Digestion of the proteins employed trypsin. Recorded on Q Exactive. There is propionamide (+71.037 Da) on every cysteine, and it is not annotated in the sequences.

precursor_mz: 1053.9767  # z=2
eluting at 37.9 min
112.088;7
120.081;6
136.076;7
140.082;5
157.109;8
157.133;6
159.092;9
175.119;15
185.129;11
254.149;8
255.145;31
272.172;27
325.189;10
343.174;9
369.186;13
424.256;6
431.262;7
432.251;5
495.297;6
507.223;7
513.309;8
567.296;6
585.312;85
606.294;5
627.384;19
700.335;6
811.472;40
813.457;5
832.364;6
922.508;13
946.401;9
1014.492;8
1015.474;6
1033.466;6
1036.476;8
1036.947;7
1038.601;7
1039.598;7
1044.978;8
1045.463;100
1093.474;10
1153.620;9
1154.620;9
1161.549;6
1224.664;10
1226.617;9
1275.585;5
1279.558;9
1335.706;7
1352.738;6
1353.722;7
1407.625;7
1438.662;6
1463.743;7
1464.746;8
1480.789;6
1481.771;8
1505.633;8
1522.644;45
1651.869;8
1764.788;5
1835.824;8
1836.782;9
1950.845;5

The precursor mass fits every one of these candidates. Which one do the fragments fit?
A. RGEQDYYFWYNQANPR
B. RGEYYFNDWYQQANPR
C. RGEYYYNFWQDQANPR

C - RGEYYYNFWQDQANPR. b and y ions matched in the spectrum: 7 for A, 8 for B and 17 for C.

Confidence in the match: confident, 99%
Annotated peaks: {"112.088": "imm(R-NH3)", "120.081": "imm(F)", "136.076": "imm(Y)", "157.109": "y1-H2O", "159.092": "imm(W)", "175.119": "y1", "255.145": "y2-NH3", "272.172": "y2", "343.174": "b3", "369.186": "y3-NH3", "585.312": "y5", "700.335": "y6", "832.364": "b6", "946.401": "b7", "1014.492": "y8", "1044.978": "parent-H2O++", "1045.463": "parent-NH3++", "1093.474": "b8", "1161.549": "y9", "1275.585": "y10", "1279.558": "b9", "1407.625": "b10", "1438.662": "y11", "1505.633": "b11-NH3", "1522.644": "b11", "1764.788": "y13", "1950.845": "y15"}